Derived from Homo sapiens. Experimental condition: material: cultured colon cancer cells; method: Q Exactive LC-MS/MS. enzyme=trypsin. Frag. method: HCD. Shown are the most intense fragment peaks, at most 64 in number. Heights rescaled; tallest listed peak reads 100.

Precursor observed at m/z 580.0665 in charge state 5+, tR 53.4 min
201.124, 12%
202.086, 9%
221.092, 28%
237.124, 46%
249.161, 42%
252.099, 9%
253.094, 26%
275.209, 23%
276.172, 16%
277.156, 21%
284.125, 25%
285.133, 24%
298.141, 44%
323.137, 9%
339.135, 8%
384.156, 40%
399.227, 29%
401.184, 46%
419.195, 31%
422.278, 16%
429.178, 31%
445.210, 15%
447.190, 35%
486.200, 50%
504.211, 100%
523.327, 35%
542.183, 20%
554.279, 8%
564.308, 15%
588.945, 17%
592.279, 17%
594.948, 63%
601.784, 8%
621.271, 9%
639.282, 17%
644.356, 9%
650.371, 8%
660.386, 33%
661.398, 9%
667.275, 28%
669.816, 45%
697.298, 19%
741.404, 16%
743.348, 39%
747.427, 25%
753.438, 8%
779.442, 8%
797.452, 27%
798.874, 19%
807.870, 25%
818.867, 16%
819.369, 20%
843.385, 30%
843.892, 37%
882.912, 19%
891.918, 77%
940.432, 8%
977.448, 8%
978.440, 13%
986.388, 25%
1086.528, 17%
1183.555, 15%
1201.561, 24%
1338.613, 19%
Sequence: [-17.0265]-QATYGYYLGNPAEFHDSSDHHTFKK
Assignment confidence: 99%
Modified residues: cyclisation to pyroglutamate on the N-terminus
Chemical formula: C132H178N34O41
Calculated monoisotopic mass: 2895.2889 Da
Precursor error: +2.5 ppm
Backbone bonds with an ion: 17 of 24
Residues whose order the peaks leave open: Q1-T3, Y7-L8, G9-N10, S17-D19
Peak assignments:
| m/z | ion |
|---|---|
| 221.092 | YG internal |
| 249.161 | YL-28 internal |
| 253.094 | HD internal |
| 275.209 | y2 |
| 276.172 | FK internal |
| 277.156 | YL internal |
| 284.125 | b3 |
| 285.133 | FH internal |
| 298.141 | PAE internal |
| 384.156 | YGY internal |
| 399.227 | y6^2+ |
| 419.195 | a4 |
| 422.278 | y3 |
| 429.178 | b4-18 |
| 445.210 | PAEF internal |
| 447.190 | b4 |
| 486.200 | b5-18 |
| 504.211 | b5 |
| 523.327 | y4 |
| 592.279 | y10-18^2+ |
| 594.948 | y15^3+ |
| 639.282 | a6 |
| 660.386 | y5 |
| 667.275 | b6 |
| 669.816 | y11^2+ |
| 697.298 | PAEFHD internal |
| 743.348 | y12^2+ |
| 779.442 | y6-18 |
| 797.452 | y6 |
| 798.874 | y13-18^2+ |
| 807.870 | y13^2+ |
| 843.385 | y14^2+ |
| 843.892 | y14^2+ iso1 |
| 882.912 | y15-18^2+ |
| 891.918 | y15^2+ |
| 940.432 | y16-17^2+ |
| 977.448 | y17^2+ |
| 1086.528 | y9 |
| 1183.555 | y10-18 |
| 1201.561 | y10 |
| 1338.613 | y11 |